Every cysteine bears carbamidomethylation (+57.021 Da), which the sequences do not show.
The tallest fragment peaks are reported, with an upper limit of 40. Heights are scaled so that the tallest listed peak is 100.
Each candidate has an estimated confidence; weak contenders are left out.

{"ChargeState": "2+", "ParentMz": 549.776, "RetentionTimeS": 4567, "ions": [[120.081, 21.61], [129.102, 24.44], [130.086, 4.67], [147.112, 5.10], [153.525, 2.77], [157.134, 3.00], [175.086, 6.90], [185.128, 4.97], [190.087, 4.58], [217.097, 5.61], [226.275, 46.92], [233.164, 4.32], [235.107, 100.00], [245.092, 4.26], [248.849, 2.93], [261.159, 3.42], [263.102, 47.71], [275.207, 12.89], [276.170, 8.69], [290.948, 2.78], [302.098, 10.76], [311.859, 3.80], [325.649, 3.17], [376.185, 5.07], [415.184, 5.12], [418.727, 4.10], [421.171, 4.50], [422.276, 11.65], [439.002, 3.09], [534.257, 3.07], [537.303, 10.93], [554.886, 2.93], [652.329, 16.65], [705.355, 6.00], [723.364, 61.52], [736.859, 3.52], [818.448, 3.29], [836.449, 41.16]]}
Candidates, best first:
1) DFLADDFKK (confidence 0.99)
Formula: C51H75N11O16; Monoisotopic mass: 1097.5393 Da; Backbone bonds with an ion: 7 of 8; Cleavage: one end was not made by the enzyme; Residues the ladder does not order: D1-F2
Fragment annotation: 120.08 immonium F | 129.10 y1-H2O | 130.09 y1-NH3 | 147.11 y1 | 157.13 LA-CO internal | 185.13 LA internal | 233.16 FL-CO internal | 235.11 a2 | 245.09 b2-H2O | 261.16 FL internal | 263.10 b2 | 275.21 y2 | 276.17 FK internal | 302.10 ADD internal | 376.19 b3 | 415.18 LADD internal | 418.73 y7++ | 422.28 y3 | 537.30 y4 | 652.33 y5 | 705.36 y6-H2O | 723.36 y6 | 836.45 y7

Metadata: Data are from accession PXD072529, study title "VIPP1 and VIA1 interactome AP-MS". Organisms in this study: Synechocystis sp. PCC 6803 and Chlamydomonas reinhardtii. The sample: extract: co-immunoprecipitation eluate, in-gel trypsin digest. Proteins were digested with trypsin. Peptide fragmentation: HCD.